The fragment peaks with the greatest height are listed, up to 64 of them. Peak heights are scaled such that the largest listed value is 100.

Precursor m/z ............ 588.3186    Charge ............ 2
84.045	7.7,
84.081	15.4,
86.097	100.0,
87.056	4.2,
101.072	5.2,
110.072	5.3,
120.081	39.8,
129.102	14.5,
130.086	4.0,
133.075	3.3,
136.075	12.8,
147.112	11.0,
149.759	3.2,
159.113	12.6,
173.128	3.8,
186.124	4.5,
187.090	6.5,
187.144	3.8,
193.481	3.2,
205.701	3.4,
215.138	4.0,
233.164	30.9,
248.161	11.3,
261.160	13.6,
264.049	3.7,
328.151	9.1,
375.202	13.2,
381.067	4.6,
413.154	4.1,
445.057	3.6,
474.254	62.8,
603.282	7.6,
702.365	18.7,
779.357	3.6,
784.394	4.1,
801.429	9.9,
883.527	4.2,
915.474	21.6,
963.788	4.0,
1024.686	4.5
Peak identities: 86.097: immonium L/I; 474.254: y4; 120.081: immonium F; 233.164: a2; 915.474: y8; 702.365: y6; 84.081: immonium K-17; 129.102: y1-18; 261.160: b2; 375.202: b3; 248.161: y2; 147.112: y1; 801.429: y7; 328.151: int(PET); 84.045: immonium E-18; 87.056: immonium N; 130.086: y1-17
Putative peptide: IFNVIDPETK, almost certain
Modified residues: none
Elemental formula: C54H86N12O17
Precursor error: -0.6 ppm
Share of listed intensity explained: 77%
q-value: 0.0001
Order taken from the database: I1-F2, I5-D6, P7-E8

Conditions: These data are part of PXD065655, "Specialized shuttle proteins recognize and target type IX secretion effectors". Material from Flavobacterium johnsoniae was analysed. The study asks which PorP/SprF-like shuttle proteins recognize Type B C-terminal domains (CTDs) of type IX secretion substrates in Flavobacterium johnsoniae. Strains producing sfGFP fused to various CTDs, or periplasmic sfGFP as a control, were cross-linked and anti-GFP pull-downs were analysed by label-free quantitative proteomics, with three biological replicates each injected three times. The sample: strain: CJ1827 (streptomycin-resistant derivative of ATCC 17061); material: cell lysate; medium: Casitone Yeast Extract (CYE); extract: anti-GFP co-immunoprecipitation after DSSO cross-linking. Proteolysis: trypsin. Measured on Q Exactive Plus. Peaks come from MaxQuant's processed lists, in which most multiply charged fragments are given as 1+.